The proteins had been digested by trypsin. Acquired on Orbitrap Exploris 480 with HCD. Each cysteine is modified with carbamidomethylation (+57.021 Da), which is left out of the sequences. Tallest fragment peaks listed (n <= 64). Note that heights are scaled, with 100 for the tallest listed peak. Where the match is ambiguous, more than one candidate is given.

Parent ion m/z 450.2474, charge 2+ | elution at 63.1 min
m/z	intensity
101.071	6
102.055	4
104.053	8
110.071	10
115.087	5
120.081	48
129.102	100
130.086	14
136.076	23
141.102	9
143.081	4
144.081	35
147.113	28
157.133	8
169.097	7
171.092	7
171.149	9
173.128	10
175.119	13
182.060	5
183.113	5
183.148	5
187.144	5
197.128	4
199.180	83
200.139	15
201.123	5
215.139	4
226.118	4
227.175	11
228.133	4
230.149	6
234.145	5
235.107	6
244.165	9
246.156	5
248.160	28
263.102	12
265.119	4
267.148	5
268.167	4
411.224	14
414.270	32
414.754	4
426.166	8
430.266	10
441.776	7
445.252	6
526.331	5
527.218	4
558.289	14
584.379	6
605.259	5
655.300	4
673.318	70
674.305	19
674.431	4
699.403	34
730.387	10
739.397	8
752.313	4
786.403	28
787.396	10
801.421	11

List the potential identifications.
LIDFYTK (0.99)

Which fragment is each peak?
147.113 [y1]; 248.160 [y2]; 411.224 [y3]; 558.289 [y4]; 673.318 [y5]; 786.403 [y6]; 227.175 [b2]; 129.102 [y1-18]; 130.086 [y1-17]; 230.149 [y2-18]; 199.180 [a2]; 235.107 [int DF-28]; 263.102 [int DF]; 265.119 [int YT]; 426.166 [int DFY]; 120.081 [imm F]; 136.076 [imm Y]

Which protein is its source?
IgA Peptidase M64 (BILFYP9_00497, A0A6N2R914, Bacteroides intestinalis), residues 419 to 425; the same sequence is also encoded elsewhere (other genes: 6).